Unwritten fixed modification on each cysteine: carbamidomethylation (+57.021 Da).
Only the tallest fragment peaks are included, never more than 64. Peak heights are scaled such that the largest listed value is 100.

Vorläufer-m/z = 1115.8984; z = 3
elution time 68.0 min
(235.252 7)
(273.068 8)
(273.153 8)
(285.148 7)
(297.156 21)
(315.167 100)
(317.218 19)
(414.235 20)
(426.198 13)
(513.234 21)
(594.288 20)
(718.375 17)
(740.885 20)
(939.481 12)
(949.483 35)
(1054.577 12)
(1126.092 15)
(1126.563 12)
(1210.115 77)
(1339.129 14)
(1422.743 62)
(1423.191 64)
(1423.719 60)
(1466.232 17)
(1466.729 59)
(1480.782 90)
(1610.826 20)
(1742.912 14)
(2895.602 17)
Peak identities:
ion	m/z
y3+	317.218
y7+	718.375
y14+	1480.782
y14++	740.885
y23++	1210.115
y28++	1466.232
b3+	315.167
b4+	414.235
b3-H2O+	297.156
internal PAQE	426.198
internal PAQEPA	594.288
y28++ M+1	1466.729
Ranking:
* NSLVSPAQEPAPLQTAMEPQTTVVHNATDGIK selected as M+1, probability 30%
* NSLVSPAQ[+0.9840]EPAPLQTAMEPQTTVVHNATDGIK, probability 30%

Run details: The specimen is from Homo sapiens. Sample details: strain: U2OS; extract: His10-SUMO-2 conjugate purification (denaturing). The sample was digested using trypsin. MS/MS fragmentation: HCD.